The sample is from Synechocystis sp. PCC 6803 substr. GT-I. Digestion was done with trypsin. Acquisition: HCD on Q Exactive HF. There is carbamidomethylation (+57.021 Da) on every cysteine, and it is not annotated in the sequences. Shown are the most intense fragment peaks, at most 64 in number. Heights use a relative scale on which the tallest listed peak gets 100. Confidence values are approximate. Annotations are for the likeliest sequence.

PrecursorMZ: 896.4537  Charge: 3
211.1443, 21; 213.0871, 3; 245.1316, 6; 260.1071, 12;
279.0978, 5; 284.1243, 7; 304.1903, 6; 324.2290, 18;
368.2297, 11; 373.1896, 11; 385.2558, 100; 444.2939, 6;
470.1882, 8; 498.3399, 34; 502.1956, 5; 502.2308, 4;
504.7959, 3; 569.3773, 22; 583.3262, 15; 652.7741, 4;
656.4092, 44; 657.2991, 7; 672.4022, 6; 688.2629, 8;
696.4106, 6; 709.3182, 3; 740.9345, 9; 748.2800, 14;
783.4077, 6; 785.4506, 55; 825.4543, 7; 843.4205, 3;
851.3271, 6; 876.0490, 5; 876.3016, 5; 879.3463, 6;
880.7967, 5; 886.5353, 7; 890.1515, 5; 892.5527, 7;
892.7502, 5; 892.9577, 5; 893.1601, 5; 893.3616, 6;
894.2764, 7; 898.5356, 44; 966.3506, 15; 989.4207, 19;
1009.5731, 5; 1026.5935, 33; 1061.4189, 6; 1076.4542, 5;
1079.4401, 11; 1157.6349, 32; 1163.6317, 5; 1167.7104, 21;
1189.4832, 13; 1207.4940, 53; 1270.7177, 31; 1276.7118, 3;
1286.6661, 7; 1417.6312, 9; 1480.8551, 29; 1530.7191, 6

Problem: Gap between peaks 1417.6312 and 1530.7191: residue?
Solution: The gap amounts to 113.0879; the matching residue is leucine or isoleucine (L/I) at residue mass 113.0841.

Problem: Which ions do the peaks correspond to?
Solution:
211.1443	int. PI
213.0871	int. PD
245.1316	int. LM
260.1071	int. MQ
279.0978	int. YD
284.1243	int. PDA
324.2290	int. PIL
368.2297	y3-NH3
373.1896	int. LMQ
385.2558	y3
470.1882	int. PDAGE
498.3399	y4
502.1956	b5
502.2308	int. MQLE
504.7959	y9-H2O^2+
569.3773	y5
583.3262	int. PILMQ
656.4092	y6
688.2629	b7
696.4106	int. PILMQL
740.9345	y13^2+
785.4506	y7
851.3271	b8
898.5356	y8
966.3506	b9
1009.5731	y9-NH3
1026.5935	y9
1061.4189	b10-H2O
1079.4401	b10
1157.6349	y10
1189.4832	b11-H2O
1207.4940	b11
1270.7177	y11
1417.6312	b13
1480.8551	y13
1530.7191	b14

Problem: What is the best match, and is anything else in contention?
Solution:
1) MSPDAGEYDLQPILMQLESAIPLR, probability 99%

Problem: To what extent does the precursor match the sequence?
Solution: By calculation the m/z is 896.4522, which means an error of +1.7 ppm.

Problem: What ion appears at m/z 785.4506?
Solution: The ion y7 accounts for m/z 785.4506: the last 7 residues (ESAIPLR), charge 1+.

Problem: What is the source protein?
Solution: Sll5033 protein (sll5033, Q6ZEU7), residues 126 to 149.

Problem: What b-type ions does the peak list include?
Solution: b5, b7, b8, b9, b10, b11, b13 and b14.